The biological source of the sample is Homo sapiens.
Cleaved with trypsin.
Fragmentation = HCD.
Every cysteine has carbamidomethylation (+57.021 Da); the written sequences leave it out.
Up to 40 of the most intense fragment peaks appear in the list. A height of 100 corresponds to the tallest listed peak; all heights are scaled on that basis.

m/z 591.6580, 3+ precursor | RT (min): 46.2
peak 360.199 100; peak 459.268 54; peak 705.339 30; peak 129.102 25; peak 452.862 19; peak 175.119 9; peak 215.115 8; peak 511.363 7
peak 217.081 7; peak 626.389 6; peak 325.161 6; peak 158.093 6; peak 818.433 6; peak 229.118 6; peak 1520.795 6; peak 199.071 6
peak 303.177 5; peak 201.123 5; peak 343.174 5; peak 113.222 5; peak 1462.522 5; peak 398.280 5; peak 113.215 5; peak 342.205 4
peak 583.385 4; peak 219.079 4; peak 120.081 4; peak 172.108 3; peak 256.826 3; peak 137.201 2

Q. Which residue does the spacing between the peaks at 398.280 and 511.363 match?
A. Delta = 113.083; match: leucine or isoleucine (L/I) (residue mass 113.084).

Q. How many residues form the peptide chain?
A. The peptide has 17 residues.

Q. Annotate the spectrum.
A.
y1 175.119
y3 303.177
y4 360.199
y5 459.268
y7 705.339
y8 818.433
b4 398.280
b5 511.363
b6 626.389
y1-NH3 158.093
y2-NH3 215.115
y4-NH3 343.174
a2 129.102
internal-SE-H2O 199.071
internal-IS 201.123
internal-SE 217.081
internal-LD 229.118
internal-LLD 342.205

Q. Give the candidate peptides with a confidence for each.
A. GVKLLDISELDMVGAGR, firm

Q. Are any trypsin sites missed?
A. 1, C-terminal to K3.

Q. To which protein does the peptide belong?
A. Negative elongation factor A (NELFA, Q9H3P2), residues 253 to 269.